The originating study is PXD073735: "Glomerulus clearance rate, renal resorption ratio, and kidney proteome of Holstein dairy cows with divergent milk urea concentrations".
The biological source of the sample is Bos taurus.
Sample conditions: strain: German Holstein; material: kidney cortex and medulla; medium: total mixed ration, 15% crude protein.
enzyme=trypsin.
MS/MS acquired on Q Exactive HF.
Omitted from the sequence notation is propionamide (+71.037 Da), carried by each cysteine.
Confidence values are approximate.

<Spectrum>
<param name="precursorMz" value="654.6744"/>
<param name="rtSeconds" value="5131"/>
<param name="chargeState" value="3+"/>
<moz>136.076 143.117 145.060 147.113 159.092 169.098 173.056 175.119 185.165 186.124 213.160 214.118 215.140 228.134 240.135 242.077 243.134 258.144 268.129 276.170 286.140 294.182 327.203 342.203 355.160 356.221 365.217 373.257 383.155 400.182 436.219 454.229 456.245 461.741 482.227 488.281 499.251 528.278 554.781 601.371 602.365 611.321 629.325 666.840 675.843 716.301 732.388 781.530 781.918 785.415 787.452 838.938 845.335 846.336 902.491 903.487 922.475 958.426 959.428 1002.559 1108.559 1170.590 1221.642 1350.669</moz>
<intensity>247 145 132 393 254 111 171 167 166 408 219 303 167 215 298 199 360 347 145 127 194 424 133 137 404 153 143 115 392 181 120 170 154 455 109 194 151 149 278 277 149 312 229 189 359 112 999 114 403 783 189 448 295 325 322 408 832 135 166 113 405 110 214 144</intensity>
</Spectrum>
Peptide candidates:
- N(deam)GLNVLELWHGVTYAFK, 95%
Calculated monoisotopic mass: 1961.0047 Da
Bonds covered: 14 of 16
Protein: Threonine synthase-like 2 (THNSL2, A0AAA9S0R8)
Protein positions: 110-126
Organism: Bos taurus
Residues the ladder does not order: N1-G2, G11-V12
Peak labels: 136.076: imm. Y, 145.060: a2, 147.113: y1, 159.092: imm. W, 173.056: b2, 185.165: internal VL-CO, 186.124: internal NV-CO, 213.160: internal VL, 214.118: internal NV, 215.140: internal LE-CO, 228.134: internal LN, 243.134: internal LE, 258.144: a3, 268.129: b3-H2O, 276.170: y2-H2O, 286.140: b3, 294.182: y2, 327.203: internal LNV, 342.203: internal VLE, 365.217: y3, 383.155: b4-NH3, 400.182: b4, 456.245: internal NVLE, 461.741: y8++, 482.227: b5-NH3, 499.251: b5, 528.278: y4, 554.781: y9++, 611.321: y10++, 629.325: y5, 666.840: y11-H2O++, 675.843: y11++, 732.388: y12++, 781.918: y13++, 785.415: y7, 838.938: y14++, 922.475: y8, 1108.559: y9, 1221.642: y10, 1350.669: y11